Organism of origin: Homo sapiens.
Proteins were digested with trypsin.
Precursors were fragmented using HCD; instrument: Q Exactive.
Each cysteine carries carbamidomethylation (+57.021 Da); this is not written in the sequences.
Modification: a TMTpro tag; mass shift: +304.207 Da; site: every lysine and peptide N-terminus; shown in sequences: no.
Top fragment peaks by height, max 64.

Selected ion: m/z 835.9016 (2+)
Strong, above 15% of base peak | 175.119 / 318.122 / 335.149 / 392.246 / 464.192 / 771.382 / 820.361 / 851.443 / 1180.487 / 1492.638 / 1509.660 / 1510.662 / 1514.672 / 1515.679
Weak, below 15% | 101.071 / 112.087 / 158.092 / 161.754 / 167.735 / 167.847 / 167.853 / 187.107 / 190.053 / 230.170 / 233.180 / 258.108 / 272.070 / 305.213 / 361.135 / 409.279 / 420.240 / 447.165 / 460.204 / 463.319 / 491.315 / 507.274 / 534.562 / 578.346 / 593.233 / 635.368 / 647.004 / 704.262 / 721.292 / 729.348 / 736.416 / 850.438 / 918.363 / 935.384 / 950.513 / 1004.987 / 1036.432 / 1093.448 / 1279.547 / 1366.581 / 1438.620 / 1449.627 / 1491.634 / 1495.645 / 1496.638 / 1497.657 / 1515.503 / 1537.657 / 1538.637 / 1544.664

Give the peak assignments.
101.071 → imm(Q)
112.087 → imm(R-NH3)
158.092 → y1-NH3+
175.119 → y1+
187.107 → internal VS
258.108 → internal QE
305.213 → whole tag
318.122 → y2-NH3+
335.149 → y2+
361.135 → internal SGTD
392.246 → b1+
447.165 → y3-NH3+
463.319 → a2+
464.192 → y3+
491.315 → b2+
578.346 → b3+
593.233 → y4+
635.368 → b4+
704.262 → y5-NH3+
721.292 → y5+
736.416 → b5+
820.361 → y6+
851.443 → b6+
918.363 → y7-NH3+
935.384 → y7+
950.513 → b7+
1036.432 → y8+
1093.448 → y9+
1180.487 → y10+
1279.547 → y11+

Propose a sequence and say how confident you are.
SVSGTDVQEECR
Conf.: very high

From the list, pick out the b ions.
b1, b2, b3, b4, b5, b6 and b7.

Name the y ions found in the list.
y1, y2, y3, y4, y5, y6, y7, y8, y9, y10 and y11.

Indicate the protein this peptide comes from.
Nuclear autoantigenic sperm protein (NASP, P49321), residues 244 to 255.

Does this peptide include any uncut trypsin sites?
Zero missed sites.